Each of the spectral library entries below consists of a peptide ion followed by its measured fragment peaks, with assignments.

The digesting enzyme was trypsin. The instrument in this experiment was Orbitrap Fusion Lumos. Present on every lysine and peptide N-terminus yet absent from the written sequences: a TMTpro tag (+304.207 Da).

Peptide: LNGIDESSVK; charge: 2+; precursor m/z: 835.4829
226.821,999;
232.176,60;
233.180,109;
254.881,41;
282.192,43;
305.213,110 (tag ion);
368.996,38;
396.983,35;
418.298,129 (b1+);
440.339,43;
451.319,269 (y1+);
532.341,171 (b2+);
550.387,45 (y2+);
589.362,63 (b3+);
637.421,58 (y3+);
674.447,62 (a4+);
702.447,97 (b4+);
724.449,81 (y4+);
745.331,76;
802.449,53;
803.458,114;
817.472,130 (b5+);
826.970,116 (prec-NH3++);
853.494,89 (y5+);
946.520,59 (b6+);
968.520,92 (y6+);
1072.670,44;
1120.577,57 (b8+);
1138.627,82 (y8+);
1219.656,55 (b9+);
1252.668,58 (y9+);
1491.796,72;
1492.819,61;
1508.831,319;
1509.824,356;
1513.825,97
Posterior probability: 99%

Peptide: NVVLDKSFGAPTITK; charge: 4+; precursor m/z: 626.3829
120.080,114 (Imm-F);
171.112,104 (int PT-CO);
181.097,136 (int PT-H2O);
199.107,126 (int PT);
226.816,80;
229.118,26 (int LD);
230.169,72;
233.179,51;
266.185,27;
276.686,31 (y2++);
288.202,127;
292.128,39 (int SFG);
294.180,51 (int PTI-H2O);
305.214,116 (tag ion);
309.200,120;
312.190,26 (int PTI);
331.214,25;
365.745,45;
377.748,38;
388.287,151;
391.745,108;
405.313,31;
419.256,184 (b1+);
423.276,36 (y5-H2O++);
432.278,194 (y5++);
449.613,25;
451.319,510 (y1+);
465.278,29;
490.330,50 (a2+);
514.818,26;
518.324,657 (b2+);
520.341,27 (int KS);
522.354,27;
543.324,37;
548.334,57 (int DK);
551.364,40;
552.366,999 (y2+);
617.395,367 (b3+);
639.406,258 (b6++);
665.450,316 (y3+);
673.916,193 (b7-H2O++);
682.921,307 (b7++);
730.472,60 (b4+);
742.457,80;
756.455,125 (b8++);
766.497,166 (y4+);
776.480,137;
784.966,478 (b9++);
795.461,96;
806.486,234;
820.484,499 (b10++);
845.503,146 (b5+);
861.499,54;
863.549,253 (y5+);
910.529,80 (b12-H2O++);
919.534,44 (b12++);
952.539,48;
1023.574,32;
1408.788,31;
1413.802,30;
1451.838,28;
1478.822,36;
1479.827,50;
1484.838,42
Posterior probability: 99%